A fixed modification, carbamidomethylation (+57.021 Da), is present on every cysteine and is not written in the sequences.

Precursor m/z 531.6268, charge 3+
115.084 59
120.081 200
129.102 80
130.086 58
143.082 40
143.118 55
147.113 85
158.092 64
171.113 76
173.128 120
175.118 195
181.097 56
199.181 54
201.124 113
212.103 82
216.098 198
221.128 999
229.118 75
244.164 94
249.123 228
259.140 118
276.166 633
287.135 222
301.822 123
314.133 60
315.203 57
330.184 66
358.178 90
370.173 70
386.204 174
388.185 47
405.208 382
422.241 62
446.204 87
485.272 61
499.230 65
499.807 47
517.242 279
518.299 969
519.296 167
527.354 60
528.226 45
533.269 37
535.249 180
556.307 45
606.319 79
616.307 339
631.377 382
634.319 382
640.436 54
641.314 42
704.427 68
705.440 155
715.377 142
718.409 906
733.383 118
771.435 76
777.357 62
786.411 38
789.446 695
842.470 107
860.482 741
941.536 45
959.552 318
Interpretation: TFSGAAVVAASILETR [99%]
Calculated mass: 1591.8570 Da; Precursor error: +1.0 ppm; Bond coverage: 10 of 15; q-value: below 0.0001; Order taken from the database: T1-F2, S3-A6
Annotation: Imm-F at 120.081, AA internal at 143.082, AV-CO internal at 143.118, y1-NH3 at 158.092, AV internal at 171.113, SI-CO internal at 173.128, y1 at 175.118, SI internal at 201.124, SGA internal at 216.098, a2 at 221.128, b2 at 249.123, y2-NH3 at 259.140, y2 at 276.166, SGAA internal at 287.135, y3-NH3 at 388.185, y3 at 405.208, b5-H2O at 446.204, b6-H2O at 517.242, b6 at 535.249, b7-H2O at 616.307, y5 at 631.377, b7 at 634.319, b8-H2O at 715.377, y6 at 718.409, b8 at 733.383, y7-H2O at 771.435, b9-H2O at 786.411, y7 at 789.446, y8-H2O at 842.470, y8 at 860.482, y9-H2O at 941.536, y9 at 959.552
Further peaks fit a co-eluting peptide: VEVPTDVDVILVAPK (3+), giving y1 at 147.113, b2 at 229.118, y2 at 244.164, y3 at 315.203, y5 at 527.354, y6 at 640.436, b6 at 641.314

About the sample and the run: Organism(s): Sordaria macrospora. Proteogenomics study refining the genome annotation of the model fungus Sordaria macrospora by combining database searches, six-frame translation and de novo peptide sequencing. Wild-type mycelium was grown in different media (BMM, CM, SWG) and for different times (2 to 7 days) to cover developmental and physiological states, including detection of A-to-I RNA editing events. Experimental condition: strain: R19027 (wild type); genotype: wild type; genome: PRJNA391581; material: mycelium; time: 7 days; medium: BMM liquid medium; method: trypsin digestion, pH 8. Digestion was done with trypsin.